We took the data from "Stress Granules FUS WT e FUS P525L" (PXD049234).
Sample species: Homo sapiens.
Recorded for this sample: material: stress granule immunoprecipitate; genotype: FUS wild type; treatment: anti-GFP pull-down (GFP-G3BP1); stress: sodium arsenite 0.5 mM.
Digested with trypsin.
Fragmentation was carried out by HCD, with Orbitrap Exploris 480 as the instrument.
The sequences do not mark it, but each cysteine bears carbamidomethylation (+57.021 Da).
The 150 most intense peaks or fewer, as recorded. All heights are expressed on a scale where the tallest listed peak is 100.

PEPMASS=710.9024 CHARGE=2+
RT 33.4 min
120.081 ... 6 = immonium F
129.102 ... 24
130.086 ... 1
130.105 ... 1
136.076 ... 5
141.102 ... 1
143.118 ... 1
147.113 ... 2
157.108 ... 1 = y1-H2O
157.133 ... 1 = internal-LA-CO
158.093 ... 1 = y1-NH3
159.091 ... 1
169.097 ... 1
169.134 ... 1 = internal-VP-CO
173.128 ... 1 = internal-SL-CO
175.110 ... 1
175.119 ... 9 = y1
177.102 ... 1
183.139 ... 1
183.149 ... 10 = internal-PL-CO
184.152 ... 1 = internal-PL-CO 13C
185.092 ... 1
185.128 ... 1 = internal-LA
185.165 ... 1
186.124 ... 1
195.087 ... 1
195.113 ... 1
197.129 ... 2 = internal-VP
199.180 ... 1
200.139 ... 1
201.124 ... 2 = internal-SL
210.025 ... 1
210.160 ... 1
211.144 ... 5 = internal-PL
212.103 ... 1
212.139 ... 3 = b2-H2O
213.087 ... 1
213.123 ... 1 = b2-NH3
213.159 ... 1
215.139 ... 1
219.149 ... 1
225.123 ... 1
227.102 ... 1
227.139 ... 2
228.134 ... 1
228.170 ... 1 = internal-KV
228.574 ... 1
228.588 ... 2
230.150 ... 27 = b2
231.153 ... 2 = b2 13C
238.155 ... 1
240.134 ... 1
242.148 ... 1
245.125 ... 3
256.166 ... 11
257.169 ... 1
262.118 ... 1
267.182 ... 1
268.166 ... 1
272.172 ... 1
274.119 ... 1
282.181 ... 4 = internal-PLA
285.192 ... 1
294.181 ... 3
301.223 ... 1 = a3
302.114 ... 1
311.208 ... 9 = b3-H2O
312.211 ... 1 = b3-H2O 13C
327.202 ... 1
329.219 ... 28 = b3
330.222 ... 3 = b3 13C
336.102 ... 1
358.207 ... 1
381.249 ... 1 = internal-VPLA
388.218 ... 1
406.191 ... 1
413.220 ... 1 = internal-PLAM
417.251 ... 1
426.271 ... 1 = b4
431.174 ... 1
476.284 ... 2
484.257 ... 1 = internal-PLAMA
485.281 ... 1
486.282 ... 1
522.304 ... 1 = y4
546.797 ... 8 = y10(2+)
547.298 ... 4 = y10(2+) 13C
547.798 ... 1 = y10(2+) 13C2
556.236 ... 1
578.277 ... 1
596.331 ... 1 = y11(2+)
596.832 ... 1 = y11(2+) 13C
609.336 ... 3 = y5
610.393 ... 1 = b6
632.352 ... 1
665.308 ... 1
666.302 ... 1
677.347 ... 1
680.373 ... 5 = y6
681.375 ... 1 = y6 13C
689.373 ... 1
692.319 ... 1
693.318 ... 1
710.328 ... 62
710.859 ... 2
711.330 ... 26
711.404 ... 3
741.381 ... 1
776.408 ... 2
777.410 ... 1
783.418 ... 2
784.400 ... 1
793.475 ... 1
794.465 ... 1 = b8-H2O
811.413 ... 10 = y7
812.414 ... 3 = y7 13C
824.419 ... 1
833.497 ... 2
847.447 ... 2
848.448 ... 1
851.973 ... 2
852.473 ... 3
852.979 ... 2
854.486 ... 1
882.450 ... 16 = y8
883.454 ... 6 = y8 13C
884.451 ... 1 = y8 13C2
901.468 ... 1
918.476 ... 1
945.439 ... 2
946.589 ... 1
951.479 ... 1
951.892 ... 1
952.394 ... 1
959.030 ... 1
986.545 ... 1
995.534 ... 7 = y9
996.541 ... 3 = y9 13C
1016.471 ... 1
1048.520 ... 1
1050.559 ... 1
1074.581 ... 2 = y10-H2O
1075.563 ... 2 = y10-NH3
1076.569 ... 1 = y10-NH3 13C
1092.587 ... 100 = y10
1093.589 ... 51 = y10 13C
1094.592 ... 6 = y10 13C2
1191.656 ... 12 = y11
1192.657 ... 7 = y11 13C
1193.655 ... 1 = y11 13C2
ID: TKVPLAMASSLFR (99%)
PTMs: none
Error: -0.4 ppm
Intensity explained: 63%
Bond coverage: 9 of 12
Source protein: Centrobin (CNTROB, Q8N137)
Taxon: Homo sapiens
Precursor neutral mass: 1419.790 Da